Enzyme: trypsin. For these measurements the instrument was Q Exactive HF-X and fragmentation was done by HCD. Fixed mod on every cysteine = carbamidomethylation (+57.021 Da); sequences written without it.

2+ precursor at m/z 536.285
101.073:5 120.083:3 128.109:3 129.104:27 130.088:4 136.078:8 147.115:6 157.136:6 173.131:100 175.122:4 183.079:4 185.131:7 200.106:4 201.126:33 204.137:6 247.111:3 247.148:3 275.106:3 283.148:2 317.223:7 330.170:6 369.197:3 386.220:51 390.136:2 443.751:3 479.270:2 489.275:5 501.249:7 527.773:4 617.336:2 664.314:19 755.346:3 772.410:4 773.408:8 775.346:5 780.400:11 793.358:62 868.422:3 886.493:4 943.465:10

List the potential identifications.
KYYQGDLGK
Match confidence: 99%

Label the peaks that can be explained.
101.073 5 Imm-Q
120.083 3 unknown
128.109 3 unknown
129.104 27 y1-H2O
130.088 4 y1-NH3
136.078 8 Imm-Y
147.115 6 y1
157.136 6 unknown
173.131 100 unknown
175.122 4 unknown
183.079 4 unknown
185.131 7 unknown
200.106 4 unknown
201.126 33 unknown
204.137 6 y2
247.111 3 unknown
247.148 3 unknown
275.106 3 unknown
283.148 2 b4-H2O(2+)
317.223 7 y3
330.170 6 unknown
369.197 3 unknown
386.220 51 unknown
390.136 2 unknown
443.751 3 unknown
479.270 2 unknown
489.275 5 y5
501.249 7 unknown
527.773 4 precursor-NH3(2+)
617.336 2 y6
664.314 19 unknown
755.346 3 b6
772.410 4 unknown
773.408 8 unknown
775.346 5 unknown
780.400 11 y7
793.358 62 unknown
868.422 3 unknown
886.493 4 unknown
943.465 10 y8

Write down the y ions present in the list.
y1, y2, y3, y5, y6, y7 and y8.

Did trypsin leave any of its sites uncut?
It contains 1, located after K1.

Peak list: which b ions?
b6.